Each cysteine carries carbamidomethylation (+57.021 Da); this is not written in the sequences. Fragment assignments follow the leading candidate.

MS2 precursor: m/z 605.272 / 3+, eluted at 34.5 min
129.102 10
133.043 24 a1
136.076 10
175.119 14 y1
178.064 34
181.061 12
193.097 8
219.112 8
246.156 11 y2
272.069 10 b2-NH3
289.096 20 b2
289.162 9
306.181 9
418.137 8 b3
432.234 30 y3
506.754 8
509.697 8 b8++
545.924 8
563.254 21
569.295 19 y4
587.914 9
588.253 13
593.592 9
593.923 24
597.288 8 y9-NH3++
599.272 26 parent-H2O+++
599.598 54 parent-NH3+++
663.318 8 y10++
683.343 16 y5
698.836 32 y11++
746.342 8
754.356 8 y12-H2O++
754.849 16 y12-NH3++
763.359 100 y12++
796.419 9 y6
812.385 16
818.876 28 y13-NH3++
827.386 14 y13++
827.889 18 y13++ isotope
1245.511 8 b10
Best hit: CQEADREELNHWAR
Reliability: near certain, 99%
Modified residues: only the fixed ones; Calculated mass: 1812.7962 Da; Bonds covered: 10 of 13; Source protein: Protein CBFA2T3 (CBFA2T3, O75081); Position in protein: 423-436; Protein's organism: Homo sapiens; Precursor neutral mass: 1812.794 Da; Stretches of unproven order: D5-E8

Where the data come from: The sample was prepared from Homo sapiens. Sample conditions: strain: K562; treatment: none (nuclear proteome); extract: nuclear extract, FASP digest; method: label-free, SAX fractionation; fraction: SAX pH 6. Digested with trypsin. The fragments were produced by HCD.